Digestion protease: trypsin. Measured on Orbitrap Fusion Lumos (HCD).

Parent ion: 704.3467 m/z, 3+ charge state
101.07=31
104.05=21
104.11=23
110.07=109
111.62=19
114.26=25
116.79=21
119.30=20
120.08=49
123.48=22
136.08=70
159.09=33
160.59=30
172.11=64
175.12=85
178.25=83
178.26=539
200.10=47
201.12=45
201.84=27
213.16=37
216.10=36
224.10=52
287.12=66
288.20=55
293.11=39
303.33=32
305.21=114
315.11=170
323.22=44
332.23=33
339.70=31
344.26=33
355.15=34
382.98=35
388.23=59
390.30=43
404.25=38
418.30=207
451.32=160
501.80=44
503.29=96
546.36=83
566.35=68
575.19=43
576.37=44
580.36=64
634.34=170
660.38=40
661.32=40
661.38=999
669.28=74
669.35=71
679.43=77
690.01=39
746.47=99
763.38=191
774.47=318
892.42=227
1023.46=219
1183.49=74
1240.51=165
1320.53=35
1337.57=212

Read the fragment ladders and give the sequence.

Precursor record: m/z 704.3467 | charge 3+ | neutral mass 2110.018 Da.

With water plus a proton (19.018) as the starting point, the y ladder from the C-terminus reads:
y1 175.12: +156.10 = R
y2 288.20: +113.08 = L/I
y4 503.29: +215.09 = tentatively N + T, or Q + S, order unknown
y5 634.34: +131.05 = M
y6 763.38: +129.04 = E
y7 892.42: +129.04 = E
y8 1023.46: +131.04 = M
y9 1183.49: +160.03 = C(+57.02)
y10 1240.51: +57.02 = G
y11 1337.57: +97.06 = P
Gap from the last y ion to MH+: 773.46 = a stretch of undetermined residues

b series read N-terminus first; origin at a proton (1.007):
b1 418.30: +417.29 = L/I with the terminal +304.21
b2 546.36: +128.06 = Q
b3 661.38: +115.02 = D
b4 774.47: +113.09 = L/I

Sequence with mass gaps: (+304.21)-LQDLPGC(+57.02)MEEM<215.09>LR. Leu and Ile weigh the same, so both are written L.

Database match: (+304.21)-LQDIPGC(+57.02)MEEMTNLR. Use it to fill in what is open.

Gap 215.09 -> TN (215.091)
Whole peptide: calculated 2110.018 Da, measured 2110.018.

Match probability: 99%
Fragment assignments: 661.38 (b3); 774.47 (b4); 892.42 (y7); 1023.46 (y8); 1337.57 (y11); 418.30 (b1); 763.38 (y6); 634.34 (y5); 315.11 (int. PGC(+57.02)); 1240.51 (y10); 305.21 (tag ion); 746.47 (a4); 503.29 (y4); 175.12 (y1); 546.36 (b2); 669.28 (y11^2); 1183.49 (y9); 288.20 (y2); 390.30 (a1); 575.19 (int. PGC(+57.02)ME); 216.10 (int. TN); 1320.53 (y11-NH3); 101.07 (imm(Q)); 104.05 (imm(M))